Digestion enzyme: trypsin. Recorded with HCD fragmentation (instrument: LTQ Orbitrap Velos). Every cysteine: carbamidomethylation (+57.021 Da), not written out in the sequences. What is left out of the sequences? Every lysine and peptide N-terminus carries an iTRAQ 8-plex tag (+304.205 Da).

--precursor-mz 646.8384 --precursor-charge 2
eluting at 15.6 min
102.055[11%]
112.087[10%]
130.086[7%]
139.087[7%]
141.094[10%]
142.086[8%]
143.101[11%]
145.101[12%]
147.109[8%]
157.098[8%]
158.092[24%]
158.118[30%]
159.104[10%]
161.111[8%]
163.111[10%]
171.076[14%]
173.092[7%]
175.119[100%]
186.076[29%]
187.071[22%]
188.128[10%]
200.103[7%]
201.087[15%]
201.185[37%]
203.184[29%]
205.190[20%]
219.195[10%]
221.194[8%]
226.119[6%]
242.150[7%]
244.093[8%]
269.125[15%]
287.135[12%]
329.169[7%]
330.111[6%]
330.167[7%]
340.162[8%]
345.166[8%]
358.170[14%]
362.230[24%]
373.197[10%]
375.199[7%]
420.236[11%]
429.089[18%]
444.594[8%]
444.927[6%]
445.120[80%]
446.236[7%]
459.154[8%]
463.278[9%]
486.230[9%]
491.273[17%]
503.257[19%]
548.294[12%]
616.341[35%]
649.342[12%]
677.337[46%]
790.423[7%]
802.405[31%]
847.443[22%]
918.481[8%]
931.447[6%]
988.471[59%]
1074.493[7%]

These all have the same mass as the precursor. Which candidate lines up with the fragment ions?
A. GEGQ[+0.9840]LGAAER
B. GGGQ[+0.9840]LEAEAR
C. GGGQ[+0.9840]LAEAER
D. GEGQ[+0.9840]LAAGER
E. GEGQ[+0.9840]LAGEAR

GEGQ[+0.9840]LGAAER, labeled A.

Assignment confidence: 0.99
Explained peaks: 102.055 is imm. E; 112.087 is imm. R-NH3; 158.092 is y1-NH3; 175.119 is y1; 200.103 is internal GAA; 242.150 is internal LGA; 287.135 is y2-NH3; 358.170 is y3-NH3; 362.230 is b1; 373.197 is y7^2; 375.199 is y3; 446.236 is y4; 463.278 is a2; 486.230 is y5-NH3; 491.273 is b2; 503.257 is y5; 548.294 is b3; 616.341 is y6; 649.342 is a4; 677.337 is b4; 790.423 is b5; 802.405 is y8; 847.443 is b6; 918.481 is b7; 931.447 is y9